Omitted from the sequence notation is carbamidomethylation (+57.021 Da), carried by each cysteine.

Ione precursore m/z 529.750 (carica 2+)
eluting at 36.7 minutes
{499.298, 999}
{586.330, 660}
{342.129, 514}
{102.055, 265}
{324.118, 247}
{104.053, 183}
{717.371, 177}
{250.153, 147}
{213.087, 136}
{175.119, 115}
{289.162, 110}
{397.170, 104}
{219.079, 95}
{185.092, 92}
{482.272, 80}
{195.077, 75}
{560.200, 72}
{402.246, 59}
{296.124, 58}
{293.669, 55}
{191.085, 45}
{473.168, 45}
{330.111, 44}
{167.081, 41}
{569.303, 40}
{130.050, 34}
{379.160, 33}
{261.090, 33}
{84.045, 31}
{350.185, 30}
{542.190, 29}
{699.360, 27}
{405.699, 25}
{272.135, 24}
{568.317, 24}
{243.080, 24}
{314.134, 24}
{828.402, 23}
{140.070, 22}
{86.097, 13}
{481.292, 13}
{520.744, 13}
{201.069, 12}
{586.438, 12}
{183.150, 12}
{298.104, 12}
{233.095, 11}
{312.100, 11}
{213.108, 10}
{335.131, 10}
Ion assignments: y1 (175.119), y2 (289.162), y3 (402.246), y4 (499.298), y4++ (250.153), y5 (586.330), y5++ (293.669), y6 (717.371), b2 (213.087), b3 (342.129), b4 (473.168), b5 (560.200), y2-NH3 (272.135), y4-NH3 (482.272), y5-H2O (568.317), y5-NH3 (569.303), y6-H2O (699.360), y6-H2O++ (350.185), y7-H2O (828.402), b2-H2O (195.077), b3-H2O (324.118), b5-H2O (542.190), a1 (84.045), a2 (185.092), a3 (314.134), precursor-H2O++ (520.744), int MS-CO (191.085), int MS-H2O (201.069), int MS (219.079), int EM-CO (233.095), int EM-H2O (243.080), int EM (261.090), L/I immonium (86.097), E immonium (102.055), M immonium (104.053)
Candidate: (pyro)-QTEMSPLNR, 99%
Modified residues: cyclisation to pyroglutamate on the N-terminus
Molecular formula: C43H71N13O16S
Share of listed intensity explained: 91%
Precursor neutral mass: 1057.485 Da
Order taken from the database: Q1-T2

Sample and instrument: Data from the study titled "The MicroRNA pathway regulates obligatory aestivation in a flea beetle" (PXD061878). The sample derives from Psylliodes chrysocephalus. The sample: material: whole body, adult females (pool of 4). Digestion was done with trypsin. MS/MS on Q Exactive, fragmentation by HCD.